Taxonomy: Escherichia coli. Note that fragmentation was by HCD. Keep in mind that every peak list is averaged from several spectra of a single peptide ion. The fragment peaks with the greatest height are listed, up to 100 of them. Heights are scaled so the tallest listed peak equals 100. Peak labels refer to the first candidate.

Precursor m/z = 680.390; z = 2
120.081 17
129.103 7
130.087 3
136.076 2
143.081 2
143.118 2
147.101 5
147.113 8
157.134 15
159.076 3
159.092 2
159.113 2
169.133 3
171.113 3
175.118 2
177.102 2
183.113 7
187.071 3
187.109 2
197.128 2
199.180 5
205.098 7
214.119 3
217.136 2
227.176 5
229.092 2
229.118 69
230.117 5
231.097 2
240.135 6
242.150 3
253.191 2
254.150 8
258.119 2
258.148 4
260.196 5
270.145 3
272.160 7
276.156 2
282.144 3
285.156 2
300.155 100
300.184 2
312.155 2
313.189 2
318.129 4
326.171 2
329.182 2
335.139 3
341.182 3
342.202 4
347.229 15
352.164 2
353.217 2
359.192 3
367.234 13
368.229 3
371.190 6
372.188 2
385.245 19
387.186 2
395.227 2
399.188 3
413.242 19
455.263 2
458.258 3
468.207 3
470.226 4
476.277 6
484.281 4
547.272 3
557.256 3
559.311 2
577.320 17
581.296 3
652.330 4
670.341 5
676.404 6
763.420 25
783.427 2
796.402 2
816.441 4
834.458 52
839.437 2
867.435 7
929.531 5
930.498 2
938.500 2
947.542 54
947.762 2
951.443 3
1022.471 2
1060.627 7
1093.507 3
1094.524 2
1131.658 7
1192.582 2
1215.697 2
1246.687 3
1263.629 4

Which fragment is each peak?
147.113 = y1+, 260.196 = y2+, 347.229 = y3+, 476.277 = y4+, 577.320 = y5+, 763.420 = y7+, 834.458 = y8+, 947.542 = y9+, 1060.627 = y10+, 1131.658 = y11+, 1246.687 = y12+, 229.118 = b2+, 300.155 = b3+, 413.242 = b4+, 129.103 = y1-H2O+, 130.087 = y1-NH3+, 458.258 = y4-H2O+, 559.311 = y5-H2O+, 816.441 = y8-H2O+, 929.531 = y9-H2O+, 282.144 = b3-H2O+, 395.227 = b4-H2O+, 272.160 = a3+, 385.245 = a4+, 159.076 = int AS, 159.113 = int SV-CO, 187.071 = int DA, 187.109 = int SV, 199.180 = int II-CO, 227.176 = int II, 231.097 = int TE, 240.135 = int ASV-H2O, 258.148 = int ASV, 318.129 = int TES, 359.192 = int ASVT, 230.117 = b2+ isotope

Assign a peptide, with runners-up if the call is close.
LDAIIASVTESLK
Estimated probability: 99%

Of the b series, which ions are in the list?
b2, b3 and b4.

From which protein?
DNA-binding protein HU-beta (hupB, P0ACF4), residues 25 to 37.